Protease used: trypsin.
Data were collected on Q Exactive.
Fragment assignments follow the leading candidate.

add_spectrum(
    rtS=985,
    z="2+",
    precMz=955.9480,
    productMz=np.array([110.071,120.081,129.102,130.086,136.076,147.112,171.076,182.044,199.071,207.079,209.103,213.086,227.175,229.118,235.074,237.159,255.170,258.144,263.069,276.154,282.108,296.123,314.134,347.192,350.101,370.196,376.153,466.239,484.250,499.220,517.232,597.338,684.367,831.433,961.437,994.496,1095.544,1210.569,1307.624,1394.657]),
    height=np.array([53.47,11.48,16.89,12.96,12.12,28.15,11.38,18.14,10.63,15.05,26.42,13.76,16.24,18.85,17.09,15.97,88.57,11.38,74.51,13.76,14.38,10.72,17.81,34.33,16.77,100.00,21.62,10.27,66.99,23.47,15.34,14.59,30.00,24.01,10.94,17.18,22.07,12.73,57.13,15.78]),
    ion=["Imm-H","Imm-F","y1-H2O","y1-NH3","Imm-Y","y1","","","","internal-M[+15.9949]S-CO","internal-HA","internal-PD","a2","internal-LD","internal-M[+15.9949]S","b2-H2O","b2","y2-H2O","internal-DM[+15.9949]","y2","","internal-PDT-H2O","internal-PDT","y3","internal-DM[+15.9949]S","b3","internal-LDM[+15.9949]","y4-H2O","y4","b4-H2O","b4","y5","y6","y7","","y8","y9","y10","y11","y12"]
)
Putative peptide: [+27.9949]-LLDM[+15.9949]SPDTYFSLHAEK
Match confidence: probable
Formula: C85H127N19O29S
Calculated mass: 1909.8768 Da
Mass error: +2.4 ppm
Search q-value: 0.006
Order not fixed by the main ion series: L1-L2